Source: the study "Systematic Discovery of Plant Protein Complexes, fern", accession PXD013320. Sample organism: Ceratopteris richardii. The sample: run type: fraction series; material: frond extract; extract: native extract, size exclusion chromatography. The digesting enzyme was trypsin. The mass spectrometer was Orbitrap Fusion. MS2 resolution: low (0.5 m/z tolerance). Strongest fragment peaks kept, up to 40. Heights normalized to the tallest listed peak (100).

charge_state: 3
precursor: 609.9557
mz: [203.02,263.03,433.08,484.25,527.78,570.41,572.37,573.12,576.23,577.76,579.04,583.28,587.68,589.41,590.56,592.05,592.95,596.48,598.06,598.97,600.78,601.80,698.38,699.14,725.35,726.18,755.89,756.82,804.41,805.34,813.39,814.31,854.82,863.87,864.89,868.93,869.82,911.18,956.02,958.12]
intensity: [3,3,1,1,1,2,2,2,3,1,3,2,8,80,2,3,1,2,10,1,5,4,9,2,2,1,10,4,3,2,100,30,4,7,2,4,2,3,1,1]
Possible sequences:
1) TTDDWNTAAEALHSPAK (prob. 0.90)
Formula: C78H118N22O29
Calculated monoisotopic mass: 1826.8435 Da
Error: +1.0 ppm
Species: Ceratopteris richardii
Precursor neutral mass: 1826.845 Da
Order not fixed by the main ion series: W5-K17
Matched peaks: 203.02 b2, 698.38 y13++, 755.89 y14++, 804.41 y15-H2O++, 813.39 y15++, 854.82 y16-H2O++, 863.87 y16++